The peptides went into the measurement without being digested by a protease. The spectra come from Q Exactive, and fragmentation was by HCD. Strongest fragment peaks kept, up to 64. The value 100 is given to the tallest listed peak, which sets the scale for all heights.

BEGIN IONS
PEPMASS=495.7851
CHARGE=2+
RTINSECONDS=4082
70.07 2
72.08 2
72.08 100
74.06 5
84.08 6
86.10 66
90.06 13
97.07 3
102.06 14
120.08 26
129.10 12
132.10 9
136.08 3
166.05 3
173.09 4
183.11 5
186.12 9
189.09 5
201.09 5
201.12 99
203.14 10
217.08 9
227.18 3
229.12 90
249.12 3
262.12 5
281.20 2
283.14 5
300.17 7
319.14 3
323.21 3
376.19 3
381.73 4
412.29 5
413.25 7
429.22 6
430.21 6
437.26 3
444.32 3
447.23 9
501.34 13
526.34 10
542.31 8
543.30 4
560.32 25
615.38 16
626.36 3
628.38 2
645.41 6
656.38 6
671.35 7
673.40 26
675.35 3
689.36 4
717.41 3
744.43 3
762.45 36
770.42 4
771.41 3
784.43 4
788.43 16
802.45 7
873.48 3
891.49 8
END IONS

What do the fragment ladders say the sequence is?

The precursor at m/z 495.7851, charge 2+, has a neutral mass of 989.556 Da.

We read the y series from the C-terminus, starting from water plus a proton (19.018):
y1 90.06: +71.04 = A
y2 203.14: +113.08 = L/I
y4 444.32: +241.18 = tentatively K + L/I, order unknown
y5 501.34: +57.02 = G
y6 615.38: +114.04 = N
y7 762.45: +147.07 = F
y8 891.49: +129.04 = E
From the final y ion to the full peptide (MH+): 99.07 = V

For the b series, read from the N-terminus and start from a proton (1.007):
b2 229.12: +228.11 = tentatively D + L/I, or E + V, or M + P, order unknown
b3 376.19: +147.07 = F
b? 675.35: +299.16 = tentatively L/I + W, order unknown
b? 788.43: +113.08 = L/I
MH+ minus water minus the last b ion: 184.12 = tentatively A + L/I, order unknown

The complement of y 444.32 lies 128.10 from b 675.35: K

The sequence assigned to this spectrum is VEFNGKLLA, and its computed mass is 989.555 Da. The ladders do not distinguish L from I.

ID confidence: 99%
Identified fragments: 90.06 (y1) | 203.14 (y2) | 444.32 (y4) | 501.34 (y5) | 615.38 (y6) | 762.45 (y7) | 381.73 (y7 2+) | 891.49 (y8) | 229.12 (b2) | 376.19 (b3) | 675.35 (b6) | 788.43 (b7) | 873.48 (y8-H2O) | 770.42 (b7-H2O) | 771.41 (b7-NH3) | 201.12 (a2) | 186.12 (GK internal) | 227.18 (LL internal) | 262.12 (FN internal) | 300.17 (NGK internal) | 319.14 (FNG internal) | 412.29 (GKLL internal) | 413.25 (NGKL internal) | 447.23 (FNGK internal) | 72.08 (imm. V) | 84.08 (imm. K-NH3) | 86.10 (imm. L/I) | 102.06 (imm. E) | 120.08 (imm. F)